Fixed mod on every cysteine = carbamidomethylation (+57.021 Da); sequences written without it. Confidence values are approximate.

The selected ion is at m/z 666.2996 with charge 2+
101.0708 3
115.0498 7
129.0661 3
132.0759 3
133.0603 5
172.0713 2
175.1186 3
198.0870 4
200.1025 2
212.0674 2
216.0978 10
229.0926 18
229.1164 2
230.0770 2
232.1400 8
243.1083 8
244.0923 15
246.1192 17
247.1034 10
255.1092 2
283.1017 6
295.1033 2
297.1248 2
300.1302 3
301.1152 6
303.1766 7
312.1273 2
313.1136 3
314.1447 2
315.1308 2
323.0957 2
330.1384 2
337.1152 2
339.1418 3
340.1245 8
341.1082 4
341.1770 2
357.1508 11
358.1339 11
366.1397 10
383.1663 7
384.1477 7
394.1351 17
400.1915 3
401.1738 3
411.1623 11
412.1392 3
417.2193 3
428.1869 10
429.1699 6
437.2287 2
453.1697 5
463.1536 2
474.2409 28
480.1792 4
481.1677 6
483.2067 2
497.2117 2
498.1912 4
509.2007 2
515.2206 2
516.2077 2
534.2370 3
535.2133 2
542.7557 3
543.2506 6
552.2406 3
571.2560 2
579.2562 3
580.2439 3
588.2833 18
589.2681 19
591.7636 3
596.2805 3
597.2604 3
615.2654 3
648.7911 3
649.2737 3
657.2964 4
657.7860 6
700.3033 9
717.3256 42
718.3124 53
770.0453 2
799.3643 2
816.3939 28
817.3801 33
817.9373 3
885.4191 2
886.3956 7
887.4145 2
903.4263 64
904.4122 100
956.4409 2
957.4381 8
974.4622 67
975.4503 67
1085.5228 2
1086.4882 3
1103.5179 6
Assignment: GGNQ(+0.98)ASVENGNAGR
Confidence: leaning
Other candidates: GGNQASVEN(+0.98)GNAGR (doubtful)
Protein: Extracellular superoxide dismutase [Cu-Zn] (SOD3, P08294); Residues: 190-203; Protein's organism: Homo sapiens
Labelled peaks (first sequence): 974.46 y10, 903.43 y9, 717.33 y7, 474.24 y5, 816.39 y8, 588.28 y6, 229.09 b3, 244.09 internal NQ(+0.98), 411.16 b5-H2O, 357.15 internal NGNA, 358.13 b4, 216.10 internal NQ(+0.98)-CO, 700.30 y7-NH3, 340.12 b4-H2O, 957.44 y10-NH3, 243.11 internal GNA, 232.14 y2, 886.40 y9-NH3, 303.18 y3, 115.05 b2, 543.25 y11-H2O^2, 657.79 prec-NH3^2, 429.17 b5, 301.12 internal GNQ(+0.98), 498.19 b6-H2O, 657.30 prec-H2O^2, 341.11 b4-NH3, 1086.49 y11-NH3, 597.26 b7-H2O, 401.17 a5, 300.13 internal GNAG, 400.19 y4-NH3, 175.12 y1, 101.07 internal AG-CO, 615.27 b7, 129.07 internal AG, 417.22 y4, 212.07 b3-NH3, 172.07 internal GN, 315.13 internal NQ(+0.98)A, 330.14 a4, 885.42 y9-H2O, 516.21 b6, 799.36 y8-NH3, 229.12 internal VE, 571.26 y6-NH3

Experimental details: The sample material stems from Homo sapiens. The sample was digested using trypsin. The method of fragmentation was HCD.